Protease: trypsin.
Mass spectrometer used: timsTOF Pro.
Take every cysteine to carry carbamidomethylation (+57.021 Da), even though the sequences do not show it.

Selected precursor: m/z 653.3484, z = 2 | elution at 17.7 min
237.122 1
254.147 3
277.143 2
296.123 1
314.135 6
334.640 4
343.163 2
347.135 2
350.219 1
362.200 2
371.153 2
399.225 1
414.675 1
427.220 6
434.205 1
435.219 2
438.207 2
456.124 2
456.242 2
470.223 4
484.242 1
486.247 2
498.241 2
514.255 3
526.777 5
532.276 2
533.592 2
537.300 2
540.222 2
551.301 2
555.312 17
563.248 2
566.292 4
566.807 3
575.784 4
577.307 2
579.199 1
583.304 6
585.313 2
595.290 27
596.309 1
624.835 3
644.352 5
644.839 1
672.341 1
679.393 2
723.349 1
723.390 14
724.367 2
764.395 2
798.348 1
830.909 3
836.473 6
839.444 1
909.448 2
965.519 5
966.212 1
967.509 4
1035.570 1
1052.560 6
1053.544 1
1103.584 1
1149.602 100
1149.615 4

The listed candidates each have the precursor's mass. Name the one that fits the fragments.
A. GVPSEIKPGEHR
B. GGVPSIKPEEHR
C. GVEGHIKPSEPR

A - GVPSEIKPGEHR. Matched b and y ion counts: 14 for A, 2 for B and 4 for C.

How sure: 99%
Peak labels:
  254.147 b3
  296.123 PSE-H2O internal
  314.135 PSE internal
  362.200 y6++
  427.220 PSEI internal
  470.223 b5
  498.241 y4
  526.777 y9++
  555.312 a6
  566.292 b11++
  583.304 b6
  595.290 y5
  624.835 y11++
  644.352 p-H2O++
  644.839 p-NH3++
  723.390 y6
  836.473 y7
  965.519 y8
  1052.560 y9
  1149.602 y10